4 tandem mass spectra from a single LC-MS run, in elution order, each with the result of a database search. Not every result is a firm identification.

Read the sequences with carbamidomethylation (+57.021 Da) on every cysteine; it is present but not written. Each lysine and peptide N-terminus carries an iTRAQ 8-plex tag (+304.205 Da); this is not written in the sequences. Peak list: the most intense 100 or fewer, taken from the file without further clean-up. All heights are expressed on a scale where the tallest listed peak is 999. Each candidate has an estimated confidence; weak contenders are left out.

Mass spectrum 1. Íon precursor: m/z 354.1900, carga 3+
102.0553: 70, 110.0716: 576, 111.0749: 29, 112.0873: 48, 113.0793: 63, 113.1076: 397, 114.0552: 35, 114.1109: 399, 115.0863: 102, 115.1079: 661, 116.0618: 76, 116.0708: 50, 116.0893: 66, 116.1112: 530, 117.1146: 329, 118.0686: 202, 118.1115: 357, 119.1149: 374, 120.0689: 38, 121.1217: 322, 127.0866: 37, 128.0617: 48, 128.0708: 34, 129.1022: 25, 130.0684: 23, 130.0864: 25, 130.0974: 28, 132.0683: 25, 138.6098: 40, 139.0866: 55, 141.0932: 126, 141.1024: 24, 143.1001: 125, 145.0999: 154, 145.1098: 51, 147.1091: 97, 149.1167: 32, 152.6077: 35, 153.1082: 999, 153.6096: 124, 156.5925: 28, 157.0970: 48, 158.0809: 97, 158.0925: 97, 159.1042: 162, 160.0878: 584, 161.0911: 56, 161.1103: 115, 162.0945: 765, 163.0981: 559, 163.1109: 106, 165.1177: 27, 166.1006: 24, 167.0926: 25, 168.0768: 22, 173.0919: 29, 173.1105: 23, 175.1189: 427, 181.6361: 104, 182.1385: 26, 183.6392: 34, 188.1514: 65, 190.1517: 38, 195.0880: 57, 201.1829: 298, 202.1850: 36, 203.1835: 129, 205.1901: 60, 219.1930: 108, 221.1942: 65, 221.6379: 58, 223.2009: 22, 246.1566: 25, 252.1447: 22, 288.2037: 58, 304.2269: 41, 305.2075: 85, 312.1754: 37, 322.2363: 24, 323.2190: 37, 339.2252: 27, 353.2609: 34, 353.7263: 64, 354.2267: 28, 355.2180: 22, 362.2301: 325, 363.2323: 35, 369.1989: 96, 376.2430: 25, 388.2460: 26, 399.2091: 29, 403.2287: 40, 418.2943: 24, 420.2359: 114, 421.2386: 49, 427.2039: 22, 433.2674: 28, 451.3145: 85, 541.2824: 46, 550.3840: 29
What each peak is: none
Leading candidate: unidentified
Observed mass: 1059.548 Da

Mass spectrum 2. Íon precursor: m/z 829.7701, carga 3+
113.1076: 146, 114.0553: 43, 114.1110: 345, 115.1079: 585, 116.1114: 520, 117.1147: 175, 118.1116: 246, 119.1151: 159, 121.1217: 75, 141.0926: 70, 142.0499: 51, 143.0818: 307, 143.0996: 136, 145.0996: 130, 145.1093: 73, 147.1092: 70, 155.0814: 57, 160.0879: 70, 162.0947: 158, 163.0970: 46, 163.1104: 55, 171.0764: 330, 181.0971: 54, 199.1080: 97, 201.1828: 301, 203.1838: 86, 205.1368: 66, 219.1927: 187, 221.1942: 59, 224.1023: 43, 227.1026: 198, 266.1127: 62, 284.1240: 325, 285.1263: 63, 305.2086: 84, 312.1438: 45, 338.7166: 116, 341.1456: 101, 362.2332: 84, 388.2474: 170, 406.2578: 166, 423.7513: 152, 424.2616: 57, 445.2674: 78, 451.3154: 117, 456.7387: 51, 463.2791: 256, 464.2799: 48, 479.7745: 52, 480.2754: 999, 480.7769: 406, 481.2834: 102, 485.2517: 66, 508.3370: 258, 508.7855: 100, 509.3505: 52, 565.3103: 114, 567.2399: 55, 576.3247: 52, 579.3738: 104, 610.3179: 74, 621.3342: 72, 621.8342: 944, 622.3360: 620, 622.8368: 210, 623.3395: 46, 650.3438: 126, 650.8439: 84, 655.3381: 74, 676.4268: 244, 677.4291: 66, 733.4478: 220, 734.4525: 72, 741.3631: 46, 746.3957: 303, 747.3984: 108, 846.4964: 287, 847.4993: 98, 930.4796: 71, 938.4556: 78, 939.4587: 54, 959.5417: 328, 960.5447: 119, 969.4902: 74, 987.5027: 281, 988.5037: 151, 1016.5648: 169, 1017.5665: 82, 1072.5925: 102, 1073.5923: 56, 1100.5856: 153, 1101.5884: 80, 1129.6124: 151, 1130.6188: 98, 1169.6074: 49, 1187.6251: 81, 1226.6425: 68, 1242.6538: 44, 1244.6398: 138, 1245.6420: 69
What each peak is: none
Leading candidate: no peptide assigned
Observed mass: 2486.288 Da

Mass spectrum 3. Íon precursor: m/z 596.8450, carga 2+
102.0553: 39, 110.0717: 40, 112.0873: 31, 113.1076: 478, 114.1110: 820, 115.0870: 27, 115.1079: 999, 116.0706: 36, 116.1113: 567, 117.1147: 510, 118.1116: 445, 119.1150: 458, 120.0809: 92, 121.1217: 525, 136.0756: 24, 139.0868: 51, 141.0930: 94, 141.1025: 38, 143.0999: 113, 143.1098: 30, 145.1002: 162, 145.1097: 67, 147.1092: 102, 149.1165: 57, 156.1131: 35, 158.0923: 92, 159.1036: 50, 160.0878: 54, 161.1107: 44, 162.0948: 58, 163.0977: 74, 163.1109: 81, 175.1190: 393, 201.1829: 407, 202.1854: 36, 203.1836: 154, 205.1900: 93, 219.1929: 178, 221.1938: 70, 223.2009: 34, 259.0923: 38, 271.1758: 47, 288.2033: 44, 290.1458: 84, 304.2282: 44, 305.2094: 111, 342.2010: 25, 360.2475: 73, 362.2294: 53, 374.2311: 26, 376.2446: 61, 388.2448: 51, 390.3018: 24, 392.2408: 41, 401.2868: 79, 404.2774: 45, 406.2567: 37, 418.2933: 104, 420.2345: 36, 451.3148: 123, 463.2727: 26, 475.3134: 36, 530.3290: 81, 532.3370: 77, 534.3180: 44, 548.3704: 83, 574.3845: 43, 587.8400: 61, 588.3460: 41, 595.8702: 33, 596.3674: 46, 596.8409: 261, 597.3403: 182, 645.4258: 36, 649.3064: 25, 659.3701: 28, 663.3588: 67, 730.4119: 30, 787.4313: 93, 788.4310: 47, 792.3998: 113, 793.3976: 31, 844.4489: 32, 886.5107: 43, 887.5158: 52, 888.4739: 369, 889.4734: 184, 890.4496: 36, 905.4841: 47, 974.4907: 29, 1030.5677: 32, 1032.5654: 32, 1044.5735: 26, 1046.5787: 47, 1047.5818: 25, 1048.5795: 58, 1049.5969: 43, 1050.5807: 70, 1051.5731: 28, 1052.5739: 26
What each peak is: 175.12 (y1+), 288.20 (y2+), 401.29 (y3+), 530.33 (y4+), 659.37 (y5+), 534.32 (b2+), 663.36 (b3+), 792.40 (b4+), 905.48 (b5+), 158.09 (y1-NH3+), 271.18 (y2-NH3+), 587.84 (prec-H2O++), 596.84 (prec++), 102.06 (imm E), 112.09 (imm R-NH3), 305.21 (intact tag), 113.11 (reporter), 114.11 (reporter), 115.11 (reporter), 116.11 (reporter), 117.11 (reporter), 118.11 (reporter), 119.12 (reporter), 121.12 (reporter), 588.35 (prec-H2O++ isotope), 597.34 (prec++ isotope), 793.40 (b4+ isotope)
Leading candidate: QTEELIR
Match confidence: 55%
Observed mass: 1191.675 Da

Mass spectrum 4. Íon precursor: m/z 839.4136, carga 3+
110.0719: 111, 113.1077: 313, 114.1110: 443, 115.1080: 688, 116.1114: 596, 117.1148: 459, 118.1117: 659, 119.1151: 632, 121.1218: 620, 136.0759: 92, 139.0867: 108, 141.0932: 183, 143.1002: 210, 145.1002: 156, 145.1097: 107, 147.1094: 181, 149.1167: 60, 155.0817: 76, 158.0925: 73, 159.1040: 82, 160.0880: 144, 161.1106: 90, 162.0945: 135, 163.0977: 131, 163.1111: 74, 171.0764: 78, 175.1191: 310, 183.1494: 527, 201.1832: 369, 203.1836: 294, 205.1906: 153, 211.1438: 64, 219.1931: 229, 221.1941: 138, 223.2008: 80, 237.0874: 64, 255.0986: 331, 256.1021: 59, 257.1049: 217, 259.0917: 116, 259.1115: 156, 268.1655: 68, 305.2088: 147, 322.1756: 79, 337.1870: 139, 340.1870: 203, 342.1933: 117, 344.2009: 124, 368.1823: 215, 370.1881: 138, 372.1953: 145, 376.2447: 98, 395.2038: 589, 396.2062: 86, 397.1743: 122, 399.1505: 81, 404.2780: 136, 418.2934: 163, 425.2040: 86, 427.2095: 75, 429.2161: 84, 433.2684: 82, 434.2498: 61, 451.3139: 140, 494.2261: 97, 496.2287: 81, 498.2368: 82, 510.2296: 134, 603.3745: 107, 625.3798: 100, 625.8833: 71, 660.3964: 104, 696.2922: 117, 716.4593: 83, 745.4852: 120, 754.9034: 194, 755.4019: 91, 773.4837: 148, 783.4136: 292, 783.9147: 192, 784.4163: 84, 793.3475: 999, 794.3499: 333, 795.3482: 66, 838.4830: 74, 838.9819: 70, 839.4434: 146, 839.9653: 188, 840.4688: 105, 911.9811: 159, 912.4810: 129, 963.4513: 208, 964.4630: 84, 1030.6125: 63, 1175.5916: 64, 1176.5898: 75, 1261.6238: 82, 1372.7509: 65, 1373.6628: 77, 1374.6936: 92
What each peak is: none
Leading candidate: no reliable match
Observed mass: 2515.219 Da

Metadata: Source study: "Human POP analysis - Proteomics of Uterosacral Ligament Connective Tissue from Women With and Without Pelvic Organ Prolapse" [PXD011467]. Derived from Homo sapiens. For digestion, trypsin was used. Data acquired on Q Exactive.